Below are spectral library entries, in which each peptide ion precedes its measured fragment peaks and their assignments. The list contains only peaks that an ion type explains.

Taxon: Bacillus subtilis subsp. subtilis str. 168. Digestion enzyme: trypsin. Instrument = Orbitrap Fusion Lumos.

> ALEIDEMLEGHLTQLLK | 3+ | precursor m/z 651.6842
157.133 405 a2
185.128 358 b2
215.139 46 LT internal
243.134 60 LE internal
245.077 44 DE internal
260.197 48 y2
314.171 183 b3
376.117 49 DEM internal
519.801 68 y9 2+
576.342 73 y10 2+
641.864 49 y11 2+
706.384 94 y12 2+
763.897 367 y13 2+
811.933 45 y14-NH3 2+
820.440 391 y14 2+
875.956 47 y15-H2O 2+
876.456 71 y15-H2O 2+ iso1
884.961 826 y15 2+
885.462 999 y15 2+ iso1
909.549 94 y8
1038.593 44 y9
1151.675 64 y10
How sure: 0.99